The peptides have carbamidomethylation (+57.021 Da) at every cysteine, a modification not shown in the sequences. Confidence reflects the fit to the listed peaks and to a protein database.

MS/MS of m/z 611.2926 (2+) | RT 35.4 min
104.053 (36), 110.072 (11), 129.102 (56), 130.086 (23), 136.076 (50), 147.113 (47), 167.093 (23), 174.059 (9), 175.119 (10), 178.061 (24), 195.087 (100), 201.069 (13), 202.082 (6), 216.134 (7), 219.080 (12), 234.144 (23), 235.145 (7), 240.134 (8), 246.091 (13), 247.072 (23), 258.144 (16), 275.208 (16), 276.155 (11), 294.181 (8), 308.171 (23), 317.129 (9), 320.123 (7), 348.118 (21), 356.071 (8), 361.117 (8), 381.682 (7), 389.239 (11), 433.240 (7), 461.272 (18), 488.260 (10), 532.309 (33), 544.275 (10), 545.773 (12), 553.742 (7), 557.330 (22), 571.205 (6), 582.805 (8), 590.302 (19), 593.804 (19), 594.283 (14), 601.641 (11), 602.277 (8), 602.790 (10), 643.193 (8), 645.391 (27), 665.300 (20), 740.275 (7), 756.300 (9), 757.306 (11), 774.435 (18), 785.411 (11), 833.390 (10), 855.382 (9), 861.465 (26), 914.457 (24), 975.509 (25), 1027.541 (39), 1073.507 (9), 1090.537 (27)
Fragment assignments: 104.053 [immonium M] | 129.102 [y1-H2O] | 130.086 [y1-NH3] | 147.113 [y1] | 219.080 [a2] | 247.072 [b2] | 258.144 [y5-NH3++] | 275.208 [y2] | 361.117 [b3] | 461.272 [y4] | 488.260 [y9++] | 532.309 [y5] | 545.773 [y10++] | 645.391 [y6] | 774.435 [y7] | 861.465 [y8] | 975.509 [y9] | 1073.507 [y10-NH3] | 1090.537 [y10]
Leading candidate: MDNSEIAGEKK (confidence 0.99)
Elemental formula: C49H84N14O20S
Matched intensity: 39%
Bond coverage: 9 of 10
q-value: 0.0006
Source protein: MICOS complex subunit Mic60 (Immt, Q8CAQ8)
Position in protein: 259-269
Stretches of unproven order: G8-E9

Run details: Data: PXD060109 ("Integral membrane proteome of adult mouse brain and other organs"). The sample is from Mus musculus. Conditions of this sample: genotype: wild type; material: skeletal muscle; extract: integral membrane fraction (carbonate-extracted); time: adult. Proteolysis was carried out with trypsin.